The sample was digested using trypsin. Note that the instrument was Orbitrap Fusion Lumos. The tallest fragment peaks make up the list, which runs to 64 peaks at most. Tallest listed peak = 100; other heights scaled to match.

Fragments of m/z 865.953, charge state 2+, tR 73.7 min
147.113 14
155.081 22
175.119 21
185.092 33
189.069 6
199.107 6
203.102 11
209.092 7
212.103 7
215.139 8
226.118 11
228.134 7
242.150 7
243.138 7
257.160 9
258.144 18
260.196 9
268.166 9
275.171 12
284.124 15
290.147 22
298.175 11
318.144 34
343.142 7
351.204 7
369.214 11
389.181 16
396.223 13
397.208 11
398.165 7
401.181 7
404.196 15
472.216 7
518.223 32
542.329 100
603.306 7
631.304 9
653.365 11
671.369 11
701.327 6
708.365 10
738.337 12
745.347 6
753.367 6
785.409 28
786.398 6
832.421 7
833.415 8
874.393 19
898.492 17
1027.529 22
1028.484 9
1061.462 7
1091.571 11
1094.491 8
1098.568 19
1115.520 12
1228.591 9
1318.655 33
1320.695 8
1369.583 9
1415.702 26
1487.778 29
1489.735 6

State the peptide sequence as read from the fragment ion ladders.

Precursor at m/z 865.953 and 2+, hence neutral mass 1729.891 Da.

Beginning at water plus a proton (19.018), read the y ions from the C-terminus:
y1 147.113: +128.095 = K
y2 275.171: +128.058 = Q
y(n) 542.329: +267.158 = a gap of unknown composition
y(n) 671.369: +129.040 = E
y(n) 785.409: +114.040 = N
y(n) 898.492: +113.083 = L/I
y(n) 1027.529: +129.037 = E
y(n) 1098.568: +71.039 = A
y(n) 1318.655: +220.087 = a mass that would fit G + Y
y(n) 1415.702: +97.047 = P
From the end of the y ladder to the whole peptide (MH+): 315.20 = a gap of unknown composition

b series from the N-terminal end, starting value H+ (1.007):
b2 203.102: +202.095 = a mass that would fit A + M, or T + T
b(n) 833.415: +630.313 = a gap of unknown composition

From b 203.102, y 1415.702 and the neutral mass: 113.10 = L/I

What the steps support is {202.095}LP{220.087}AELNE{267.158}QK; they leave the rest open. Any L could be I.

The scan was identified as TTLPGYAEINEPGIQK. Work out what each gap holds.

TT accounts for the 202.095 gap (calc. 202.095).
GY accounts for the 220.087 gap (calc. 220.085).
PGI accounts for the 267.158 gap (calc. 267.158).
Total: 1729.889 Da calculated, 1729.891 Da from the precursor.

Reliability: confident, 99%
Fragment assignments: {"y5": 542.33, "int(PGY)": 318.14, "b2-H2O": 185.09, "y12": 1318.66, "int(PGYAE)": 518.22, "y7": 785.41, "y13": 1415.70, "int(PG)": 155.08, "y9": 1027.53, "y10": 1098.57, "y2-NH3": 258.14, "y8": 898.49, "int(PGYA)": 389.18, "int(EPG)": 284.12, "y1": 147.11, "int(PGIQ)": 396.22, "y2": 275.17, "b2": 203.10, "int(EPGI)": 397.21, "b3-H2O": 298.18, "y6": 671.37, "y6-H2O": 653.37, "int(TLPG)": 369.21, "y13++": 708.37, "y2-H2O": 257.16, "int(PGYAEI)": 631.30, "int(LPG)": 268.17, "b8": 833.42, "int(TL)": 215.14, "int(NEPG)": 398.17, "int(IN)": 228.13, "int(IQ)": 242.15}